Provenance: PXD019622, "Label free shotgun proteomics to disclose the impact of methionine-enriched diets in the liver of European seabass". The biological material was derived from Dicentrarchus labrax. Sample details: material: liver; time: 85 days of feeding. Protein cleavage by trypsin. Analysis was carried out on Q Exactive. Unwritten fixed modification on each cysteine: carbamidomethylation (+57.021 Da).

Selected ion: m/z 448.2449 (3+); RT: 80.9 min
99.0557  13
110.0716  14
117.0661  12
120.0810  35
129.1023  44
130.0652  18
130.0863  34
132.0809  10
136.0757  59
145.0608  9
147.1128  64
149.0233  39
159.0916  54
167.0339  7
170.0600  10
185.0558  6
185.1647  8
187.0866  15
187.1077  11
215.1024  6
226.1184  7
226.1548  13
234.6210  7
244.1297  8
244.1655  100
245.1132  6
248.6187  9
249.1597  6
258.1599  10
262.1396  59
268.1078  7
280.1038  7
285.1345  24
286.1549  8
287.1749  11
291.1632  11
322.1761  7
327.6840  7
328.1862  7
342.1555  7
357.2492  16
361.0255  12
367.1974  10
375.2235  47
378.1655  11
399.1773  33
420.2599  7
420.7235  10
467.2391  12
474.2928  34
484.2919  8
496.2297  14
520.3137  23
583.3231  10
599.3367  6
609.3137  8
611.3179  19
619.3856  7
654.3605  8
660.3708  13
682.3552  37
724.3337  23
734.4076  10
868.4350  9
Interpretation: FHGGPLDVYLPK
Chance of being right: 0.99
Not ruled out: none
Calculated monoisotopic mass: 1341.7081 Da | Precursor error: +3.5 ppm | Protein match: Aspartate aminotransferase (LOC127351628, A0A8C4EX40) | Position in protein: 166-177 | Observed mass: 1341.713 Da | Residues the ladder does not order: F1-H2
Fragment matches:
99.0557  13 = ?
110.0716  14 = immonium H
117.0661  12 = ?
120.0810  35 = immonium F
129.1023  44 = y1-H2O
130.0652  18 = ?
130.0863  34 = y1-NH3
132.0809  10 = ?
136.0757  59 = immonium Y
145.0608  9 = ?
147.1128  64 = y1
149.0233  39 = ?
159.0916  54 = ?
167.0339  7 = ?
170.0600  10 = ?
185.0558  6 = ?
185.1647  8 = ?
187.0866  15 = ?
187.1077  11 = DV-CO internal
215.1024  6 = DV internal
226.1184  7 = ?
226.1548  13 = y2-H2O
234.6210  7 = ?
244.1297  8 = ?
244.1655  100 = y2
245.1132  6 = ?
248.6187  9 = b5^2
249.1597  6 = ?
258.1599  10 = ?
262.1396  59 = ?
268.1078  7 = ?
280.1038  7 = ?
285.1345  24 = b2
286.1549  8 = ?
287.1749  11 = ?
291.1632  11 = ?
322.1761  7 = ?
327.6840  7 = ?
328.1862  7 = LDV internal
342.1555  7 = b3
357.2492  16 = y3
361.0255  12 = ?
367.1974  10 = ?
375.2235  47 = ?
378.1655  11 = DVY internal
399.1773  33 = b4
420.2599  7 = ?
420.7235  10 = ?
467.2391  12 = ?
474.2928  34 = ?
484.2919  8 = ?
496.2297  14 = b5
520.3137  23 = y4
583.3231  10 = ?
599.3367  6 = ?
609.3137  8 = b6
611.3179  19 = ?
619.3856  7 = y5
654.3605  8 = ?
660.3708  13 = ?
682.3552  37 = ?
724.3337  23 = b7
734.4076  10 = y6
868.4350  9 = ?